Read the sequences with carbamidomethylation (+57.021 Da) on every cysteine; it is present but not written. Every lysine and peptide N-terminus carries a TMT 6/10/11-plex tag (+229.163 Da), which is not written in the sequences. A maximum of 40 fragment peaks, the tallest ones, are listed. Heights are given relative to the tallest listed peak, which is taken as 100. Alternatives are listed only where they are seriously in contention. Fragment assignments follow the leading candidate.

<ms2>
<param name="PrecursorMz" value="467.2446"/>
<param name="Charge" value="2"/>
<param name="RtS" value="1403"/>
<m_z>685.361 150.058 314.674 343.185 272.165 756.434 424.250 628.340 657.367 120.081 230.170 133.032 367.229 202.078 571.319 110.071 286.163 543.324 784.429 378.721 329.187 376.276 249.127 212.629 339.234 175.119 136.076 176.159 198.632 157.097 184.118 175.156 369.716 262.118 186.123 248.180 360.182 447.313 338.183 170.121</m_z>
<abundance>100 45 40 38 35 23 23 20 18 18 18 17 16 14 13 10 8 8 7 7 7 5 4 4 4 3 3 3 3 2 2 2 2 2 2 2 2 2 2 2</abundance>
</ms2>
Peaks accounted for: imm H at 110.071, imm F at 120.081, y1 at 150.058, int. GV at 157.097, cleaved tag at 230.170, y2 at 249.127, int. GFG at 262.118, b4^2+ at 314.674, a1 at 339.234, b5^2+ at 343.185, b1 at 367.229, b2 at 424.250, a3 at 543.324, b3 at 571.319, b4 at 628.340, a5 at 657.367, b5 at 685.361, a6 at 756.434, b6 at 784.429
Best match: HGFGGVM (prob. 0.99)
Modifications: only the fixed ones | Chemical formula: C39[13C]4H65N10[15N]O10S | Backbone bonds with an ion: 6 of 6 | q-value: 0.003 | Observed mass: 932.475 Da | Cleavage: one end was not made by the enzyme | Stretches of unproven order: none

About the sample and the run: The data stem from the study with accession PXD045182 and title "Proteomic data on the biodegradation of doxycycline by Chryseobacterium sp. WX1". organism=Chryseobacterium sp. P567. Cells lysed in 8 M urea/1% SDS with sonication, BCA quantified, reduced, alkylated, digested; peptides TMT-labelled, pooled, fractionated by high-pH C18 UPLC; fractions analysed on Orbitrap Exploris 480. Sample conditions: strain: WX1; material: cells; time: 24 h; medium: doxycycline degradation medium. Digested with trypsin. Acquired on Orbitrap Exploris 480 with HCD.